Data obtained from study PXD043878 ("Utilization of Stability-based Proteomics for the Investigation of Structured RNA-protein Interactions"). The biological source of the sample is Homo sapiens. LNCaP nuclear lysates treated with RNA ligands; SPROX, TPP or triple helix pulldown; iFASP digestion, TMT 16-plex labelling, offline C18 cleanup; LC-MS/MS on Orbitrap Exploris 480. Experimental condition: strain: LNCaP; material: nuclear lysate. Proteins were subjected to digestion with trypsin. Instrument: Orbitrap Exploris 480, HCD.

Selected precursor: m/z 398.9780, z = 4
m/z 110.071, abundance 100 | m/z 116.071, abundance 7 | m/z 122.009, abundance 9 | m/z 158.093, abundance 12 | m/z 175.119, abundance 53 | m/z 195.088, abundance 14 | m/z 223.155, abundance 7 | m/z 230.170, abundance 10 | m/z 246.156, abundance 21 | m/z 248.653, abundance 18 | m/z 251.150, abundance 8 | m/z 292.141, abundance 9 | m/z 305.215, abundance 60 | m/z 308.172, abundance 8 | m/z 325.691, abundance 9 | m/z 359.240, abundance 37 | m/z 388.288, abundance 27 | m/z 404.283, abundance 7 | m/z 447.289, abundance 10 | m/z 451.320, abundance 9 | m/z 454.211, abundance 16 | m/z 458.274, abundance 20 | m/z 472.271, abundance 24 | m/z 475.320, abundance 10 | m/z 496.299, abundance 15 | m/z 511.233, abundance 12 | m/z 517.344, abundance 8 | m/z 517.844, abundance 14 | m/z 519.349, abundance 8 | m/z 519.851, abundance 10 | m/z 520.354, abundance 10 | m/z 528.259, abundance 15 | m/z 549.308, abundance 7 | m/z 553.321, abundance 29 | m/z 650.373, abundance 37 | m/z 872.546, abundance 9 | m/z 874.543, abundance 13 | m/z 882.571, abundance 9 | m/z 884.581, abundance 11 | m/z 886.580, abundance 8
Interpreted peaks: imm. H 110.071 | y1-NH3 158.093 | y1 175.119 | int. GH 195.088 | int. HL-CO 223.155 | y2 246.156 | y4 2+ 248.653 | int. HL 251.150 | int. PGH 292.141 | tag ion 305.215 | int. GHL 308.172 | y6 2+ 325.691 | y3 359.240 | b1 454.211 | b3 2+ 472.271 | y4 496.299 | b2 511.233 | b5 2+ 549.308 | y5 553.321 | y6 650.373
First choice: [TMTpro]-C[Methylthio]GK[TMTpro]PGHLAR - 99%
Modified residues: a TMTpro tag on the N-terminus, methylthio (MMTS) blocking on C1 and a TMTpro tag on K3
Elemental formula: C56[13C]14H119N17[15N]4O16S2
Monoisotopic mass: 1591.8936 Da
Share of listed intensity explained: 69%
Measured neutral mass: 1591.883 Da
Residues whose order the peaks leave open: none